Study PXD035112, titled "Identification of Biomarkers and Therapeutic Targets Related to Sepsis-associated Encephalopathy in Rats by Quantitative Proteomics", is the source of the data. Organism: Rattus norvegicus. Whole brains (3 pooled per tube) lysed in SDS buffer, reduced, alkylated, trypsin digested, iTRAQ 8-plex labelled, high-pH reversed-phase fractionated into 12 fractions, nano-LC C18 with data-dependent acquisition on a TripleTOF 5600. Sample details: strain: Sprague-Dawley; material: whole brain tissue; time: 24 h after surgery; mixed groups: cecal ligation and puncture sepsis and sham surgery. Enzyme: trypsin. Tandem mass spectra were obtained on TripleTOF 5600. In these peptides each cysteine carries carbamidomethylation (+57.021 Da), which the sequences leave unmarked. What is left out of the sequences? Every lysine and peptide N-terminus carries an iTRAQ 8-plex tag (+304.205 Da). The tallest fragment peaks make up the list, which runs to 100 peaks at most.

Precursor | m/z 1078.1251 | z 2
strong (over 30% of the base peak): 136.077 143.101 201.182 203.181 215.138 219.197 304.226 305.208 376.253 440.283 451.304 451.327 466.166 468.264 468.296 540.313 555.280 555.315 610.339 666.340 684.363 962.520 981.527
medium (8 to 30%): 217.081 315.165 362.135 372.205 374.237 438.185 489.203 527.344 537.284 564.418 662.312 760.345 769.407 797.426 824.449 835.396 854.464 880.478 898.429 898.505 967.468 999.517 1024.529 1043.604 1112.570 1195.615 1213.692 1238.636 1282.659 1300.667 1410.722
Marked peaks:
451.327  y1
1043.604  y6
555.315  b2
684.363  b3
797.426  b4
898.505  b5
999.517  b6
1213.692  b8
666.340  b3-H2O
880.478  b5-H2O
981.527  b6-H2O
1282.659  b9-H2O
1410.722  b10-H2O
440.283  a1
136.077  imm(Y)
Putative IDs:
- YSELTTLTSQYIK, very high
Precursor mass error: +15.0 ppm | Backbone bonds with an ion: 8 of 12 | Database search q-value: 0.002 | Precursor neutral mass: 2154.236 Da